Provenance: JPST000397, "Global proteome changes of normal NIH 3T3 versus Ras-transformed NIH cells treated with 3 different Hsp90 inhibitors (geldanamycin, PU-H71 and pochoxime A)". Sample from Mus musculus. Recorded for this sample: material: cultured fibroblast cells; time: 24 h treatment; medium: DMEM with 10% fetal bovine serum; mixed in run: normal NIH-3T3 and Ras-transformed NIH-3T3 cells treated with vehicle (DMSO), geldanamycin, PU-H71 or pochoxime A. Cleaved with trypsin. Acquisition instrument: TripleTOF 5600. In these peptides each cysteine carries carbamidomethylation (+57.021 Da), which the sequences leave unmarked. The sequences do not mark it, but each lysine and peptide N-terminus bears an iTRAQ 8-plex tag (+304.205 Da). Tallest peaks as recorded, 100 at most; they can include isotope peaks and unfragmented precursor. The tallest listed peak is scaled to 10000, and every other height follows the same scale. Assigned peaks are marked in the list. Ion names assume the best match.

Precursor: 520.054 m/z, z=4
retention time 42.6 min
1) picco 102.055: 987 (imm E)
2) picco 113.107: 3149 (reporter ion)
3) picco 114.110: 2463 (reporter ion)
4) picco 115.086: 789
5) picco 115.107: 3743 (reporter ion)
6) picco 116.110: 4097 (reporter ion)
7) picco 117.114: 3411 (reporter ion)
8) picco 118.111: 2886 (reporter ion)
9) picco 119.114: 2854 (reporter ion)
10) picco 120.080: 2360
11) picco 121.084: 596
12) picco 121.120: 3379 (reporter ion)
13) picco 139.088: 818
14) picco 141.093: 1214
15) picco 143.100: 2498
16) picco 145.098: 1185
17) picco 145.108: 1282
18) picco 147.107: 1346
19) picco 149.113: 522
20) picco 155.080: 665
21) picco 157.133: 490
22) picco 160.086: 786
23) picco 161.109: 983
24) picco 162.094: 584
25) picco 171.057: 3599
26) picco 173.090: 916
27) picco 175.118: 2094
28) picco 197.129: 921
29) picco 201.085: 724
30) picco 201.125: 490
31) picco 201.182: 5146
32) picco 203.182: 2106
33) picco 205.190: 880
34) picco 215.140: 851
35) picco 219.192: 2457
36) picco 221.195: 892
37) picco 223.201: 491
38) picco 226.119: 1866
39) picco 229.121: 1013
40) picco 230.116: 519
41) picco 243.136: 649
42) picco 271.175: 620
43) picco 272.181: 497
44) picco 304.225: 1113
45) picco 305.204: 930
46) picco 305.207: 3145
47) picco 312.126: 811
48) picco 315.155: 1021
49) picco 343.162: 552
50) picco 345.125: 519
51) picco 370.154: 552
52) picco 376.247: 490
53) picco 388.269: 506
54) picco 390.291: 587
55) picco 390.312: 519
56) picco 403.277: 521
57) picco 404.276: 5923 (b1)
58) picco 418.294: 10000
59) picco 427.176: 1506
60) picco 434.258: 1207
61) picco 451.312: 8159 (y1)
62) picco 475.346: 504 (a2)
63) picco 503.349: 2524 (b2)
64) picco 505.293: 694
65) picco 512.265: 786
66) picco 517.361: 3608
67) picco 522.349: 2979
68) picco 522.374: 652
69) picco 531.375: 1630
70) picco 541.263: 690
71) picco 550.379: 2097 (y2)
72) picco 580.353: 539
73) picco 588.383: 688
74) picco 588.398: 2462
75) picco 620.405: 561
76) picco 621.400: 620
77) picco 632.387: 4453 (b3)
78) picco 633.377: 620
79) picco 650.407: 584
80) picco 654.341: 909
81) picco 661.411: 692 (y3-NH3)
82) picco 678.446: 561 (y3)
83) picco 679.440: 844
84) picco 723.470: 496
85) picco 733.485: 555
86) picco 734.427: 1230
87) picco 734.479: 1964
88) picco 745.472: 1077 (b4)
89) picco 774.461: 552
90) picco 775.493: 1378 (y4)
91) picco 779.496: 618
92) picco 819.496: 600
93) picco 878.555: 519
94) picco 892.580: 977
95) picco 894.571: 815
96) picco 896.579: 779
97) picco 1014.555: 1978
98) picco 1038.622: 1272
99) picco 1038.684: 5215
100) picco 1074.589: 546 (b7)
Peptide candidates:
1) VVEIEAEIDPQVK (confidence 0.99)
Chemical formula: C79[13C]14H157N21[15N]2O29
Monoisotopic mass: 2076.1928 Da
Explained intensity: 35%
Bonds covered: 9 of 12
Organism: Mus musculus
Order not shown by the fragments: E5-E7, I8-D9